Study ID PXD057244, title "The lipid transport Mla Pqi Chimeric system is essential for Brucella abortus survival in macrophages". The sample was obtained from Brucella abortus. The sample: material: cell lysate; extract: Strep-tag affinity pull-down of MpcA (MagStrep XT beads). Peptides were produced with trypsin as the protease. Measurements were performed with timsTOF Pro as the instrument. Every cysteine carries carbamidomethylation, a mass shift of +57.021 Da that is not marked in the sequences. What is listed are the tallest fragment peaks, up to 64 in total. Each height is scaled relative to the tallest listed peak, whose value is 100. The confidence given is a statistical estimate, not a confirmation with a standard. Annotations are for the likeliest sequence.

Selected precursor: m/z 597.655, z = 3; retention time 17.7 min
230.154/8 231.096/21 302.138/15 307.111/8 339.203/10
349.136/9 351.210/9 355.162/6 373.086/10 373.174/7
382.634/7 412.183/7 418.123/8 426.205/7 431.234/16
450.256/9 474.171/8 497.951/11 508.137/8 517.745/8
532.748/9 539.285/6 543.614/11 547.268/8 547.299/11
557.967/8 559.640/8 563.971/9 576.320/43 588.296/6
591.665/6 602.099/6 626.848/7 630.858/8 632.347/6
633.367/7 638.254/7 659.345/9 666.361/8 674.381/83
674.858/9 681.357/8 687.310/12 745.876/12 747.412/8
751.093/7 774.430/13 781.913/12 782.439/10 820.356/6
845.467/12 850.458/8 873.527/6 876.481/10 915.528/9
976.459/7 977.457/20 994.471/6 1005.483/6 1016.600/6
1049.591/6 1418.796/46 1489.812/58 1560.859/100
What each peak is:
1560.859 y15
674.381 y12^2
1489.812 y14
1418.796 y13
576.320 y10^2
231.096 b2
431.234 y4
302.138 b3
845.467 y16^2
339.203 int. AAPV
659.345 y6
563.971 y16^3
426.205 b5-H2O
373.174 b4
355.162 b4-H2O
Possible identities:
#1 TEAAAPVHVQKLDAQGR, 99%
Molecular formula: C76H127N25O25; Monoisotopic mass: 1789.9435 Da; Matched intensity: 52%; Backbone bonds with an ion: 8 of 16; From protein: Small ribosomal subunit protein uS9 (rpsI, Q57DW2); Observed mass: 1789.943 Da